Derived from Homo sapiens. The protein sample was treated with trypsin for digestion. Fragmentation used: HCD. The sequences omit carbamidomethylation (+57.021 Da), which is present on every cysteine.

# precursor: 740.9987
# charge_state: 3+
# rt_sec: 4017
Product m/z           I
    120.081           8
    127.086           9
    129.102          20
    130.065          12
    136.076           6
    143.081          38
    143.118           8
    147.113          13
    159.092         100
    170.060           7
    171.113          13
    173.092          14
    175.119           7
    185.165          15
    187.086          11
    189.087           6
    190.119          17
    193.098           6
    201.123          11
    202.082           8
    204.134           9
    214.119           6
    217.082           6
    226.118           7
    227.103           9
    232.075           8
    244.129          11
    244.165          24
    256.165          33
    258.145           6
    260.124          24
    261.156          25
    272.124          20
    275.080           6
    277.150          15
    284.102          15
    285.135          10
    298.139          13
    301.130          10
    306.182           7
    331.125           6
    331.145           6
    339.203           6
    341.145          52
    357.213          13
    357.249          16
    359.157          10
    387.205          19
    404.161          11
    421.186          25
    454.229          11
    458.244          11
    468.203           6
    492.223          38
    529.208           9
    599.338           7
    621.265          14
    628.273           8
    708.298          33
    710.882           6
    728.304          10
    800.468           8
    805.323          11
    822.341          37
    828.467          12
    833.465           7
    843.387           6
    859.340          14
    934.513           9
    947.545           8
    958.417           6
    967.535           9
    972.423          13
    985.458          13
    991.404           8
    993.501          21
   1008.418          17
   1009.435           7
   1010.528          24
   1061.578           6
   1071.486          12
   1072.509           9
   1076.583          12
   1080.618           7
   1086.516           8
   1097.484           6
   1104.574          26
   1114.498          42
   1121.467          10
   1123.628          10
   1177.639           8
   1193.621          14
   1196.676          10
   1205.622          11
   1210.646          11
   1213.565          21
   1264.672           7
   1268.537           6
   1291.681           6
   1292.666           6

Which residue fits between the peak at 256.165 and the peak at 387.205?
The spacing of 131.040 matches methionine (M), whose residue mass is 131.040.

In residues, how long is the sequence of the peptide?
Length: 18 residues.

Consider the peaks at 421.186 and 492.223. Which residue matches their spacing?
They sit 71.037 apart, and that matches alanine (A) (residue mass 71.037).

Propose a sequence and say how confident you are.
  (+43.01)-VLMAQHFDEVWNSEACNK, probability 99%

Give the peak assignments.
120.081 [imm. F] | 129.102 [y1-H2O] | 143.081 [b1] | 147.113 [y1] | 159.092 [imm. W] | 244.129 [y2-NH3] | 256.165 [b2] | 261.156 [y2] | 331.125 [int(NSE)] | 331.145 [int(MAQ)] | 387.205 [b3] | 404.161 [y3-NH3] | 421.186 [y3] | 458.244 [b4] | 468.203 [int(MAQH)] | 492.223 [y4] | 529.208 [int(HFDE)] | 621.265 [y5] | 708.298 [y6] | 822.341 [y7] | 985.458 [b8] | 1008.418 [y8] | 1114.498 [b9] | 1213.565 [b10]

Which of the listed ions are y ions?
y1, y2, y3, y4, y5, y6, y7 and y8.

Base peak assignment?
m/z 159.092 is imm. W: the immonium ion of tryptophan.

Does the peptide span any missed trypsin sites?
Count: 0.

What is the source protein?
ATP-dependent DNA helicase Q1 (RECQL, P46063), residues 456 to 473.